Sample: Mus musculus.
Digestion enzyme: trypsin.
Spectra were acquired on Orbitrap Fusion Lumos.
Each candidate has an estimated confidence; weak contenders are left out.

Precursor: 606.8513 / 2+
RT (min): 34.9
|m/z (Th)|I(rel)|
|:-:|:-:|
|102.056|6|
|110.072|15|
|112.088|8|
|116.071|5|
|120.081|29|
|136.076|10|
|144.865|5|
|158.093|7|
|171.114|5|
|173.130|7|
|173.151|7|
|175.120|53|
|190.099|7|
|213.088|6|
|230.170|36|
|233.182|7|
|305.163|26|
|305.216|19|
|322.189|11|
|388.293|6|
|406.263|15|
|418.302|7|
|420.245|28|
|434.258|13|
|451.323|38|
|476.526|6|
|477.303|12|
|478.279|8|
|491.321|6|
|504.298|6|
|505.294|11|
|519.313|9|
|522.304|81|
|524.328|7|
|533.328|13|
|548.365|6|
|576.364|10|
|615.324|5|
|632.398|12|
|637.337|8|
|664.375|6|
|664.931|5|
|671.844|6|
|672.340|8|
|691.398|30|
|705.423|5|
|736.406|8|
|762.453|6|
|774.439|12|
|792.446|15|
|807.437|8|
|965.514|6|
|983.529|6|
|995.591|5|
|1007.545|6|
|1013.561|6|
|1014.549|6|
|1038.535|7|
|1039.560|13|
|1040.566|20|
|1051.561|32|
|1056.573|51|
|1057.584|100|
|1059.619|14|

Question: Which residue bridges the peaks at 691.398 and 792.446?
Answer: The residue mass of threonine (T) is 101.048, which matches the gap of 101.048.

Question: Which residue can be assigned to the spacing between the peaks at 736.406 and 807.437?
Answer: The step is 71.031; alanine (A) has residue mass 71.037 and matches it.

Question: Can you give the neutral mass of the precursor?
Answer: By the relation M = (m/z − 1.00728) × 2, M is 1211.688 Da.

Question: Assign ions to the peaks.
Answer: 175.120 y1 +R, 322.189 y2 +F, 522.304 y4 +TV, 637.337 y5 +D, 736.406 y6 +V, 807.437 y7 +A, 406.263 b1 +(+304.21)-T, 477.303 b2 +A, 576.364 b3 +V, 691.398 b4 +D, 792.446 b5 +T, 158.093 y1-NH3, 305.163 y2-NH3, 504.298 y4-H2O, 774.439 b5-H2O, 548.365 a3, 112.088 imm(R-NH3), 120.081 imm(F), 305.216 intact tag

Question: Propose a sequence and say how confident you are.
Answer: (+304.21)-TAVDTVFR
Conf.: very strong

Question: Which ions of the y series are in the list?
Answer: y1, y2, y4, y5, y6 and y7.